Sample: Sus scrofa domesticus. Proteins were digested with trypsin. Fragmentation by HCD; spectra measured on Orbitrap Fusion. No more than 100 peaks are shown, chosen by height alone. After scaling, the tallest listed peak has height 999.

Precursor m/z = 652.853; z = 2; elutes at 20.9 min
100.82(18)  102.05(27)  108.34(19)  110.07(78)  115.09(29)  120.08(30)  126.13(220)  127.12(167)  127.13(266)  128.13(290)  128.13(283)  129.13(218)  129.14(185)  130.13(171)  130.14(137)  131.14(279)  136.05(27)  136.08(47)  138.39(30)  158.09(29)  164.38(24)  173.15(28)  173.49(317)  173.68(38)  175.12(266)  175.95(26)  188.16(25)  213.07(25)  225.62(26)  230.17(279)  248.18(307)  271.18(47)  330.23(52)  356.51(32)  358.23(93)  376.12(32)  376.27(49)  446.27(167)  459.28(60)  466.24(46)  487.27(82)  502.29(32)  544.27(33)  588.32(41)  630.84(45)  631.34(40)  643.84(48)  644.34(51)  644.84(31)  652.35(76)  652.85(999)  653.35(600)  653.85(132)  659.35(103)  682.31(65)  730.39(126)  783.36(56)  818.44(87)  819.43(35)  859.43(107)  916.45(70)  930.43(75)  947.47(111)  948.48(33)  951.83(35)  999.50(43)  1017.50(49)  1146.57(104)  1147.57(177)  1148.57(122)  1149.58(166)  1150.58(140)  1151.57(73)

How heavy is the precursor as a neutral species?
1303.691 Da, found by subtracting 1.00728 from the m/z and multiplying the difference by 2.

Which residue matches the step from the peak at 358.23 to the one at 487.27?
The observed gap, 129.04, agrees with the residue mass of glutamate (E), 129.04.

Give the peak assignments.
y1 +R at 175.12; y4 +GTL at 446.27; y8 at 818.44; y9 +E at 947.47; b1 +(tmt)-Q at 358.23; b2 +E at 487.27; b3 +T at 588.32; b4 +A at 659.35; b5 +A at 730.39; b6 +E at 859.43; b7 +G at 916.45; b8 +T at 1017.50; y1-17 at 158.09; y2-17 at 271.18; b8-18 at 999.50; a1 at 330.23; a2 at 459.28; precursor-18^2 at 643.84; precursor-17^2 at 644.34; precursor^2 at 652.85; imm. E at 102.05; tag ion at 230.17; reporter at 126.13; reporter at 127.12; reporter at 127.13; reporter at 128.13; reporter at 128.13; reporter at 129.13; reporter at 129.14; reporter at 130.13; reporter at 130.14; reporter at 131.14; precursor-17^2 13C at 644.84; precursor^2 13C at 653.35; precursor^2 13C2 at 653.85; y8 13C at 819.43; y9 13C at 948.48

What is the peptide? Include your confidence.
(tmt)-QETAAEGTLR - 99%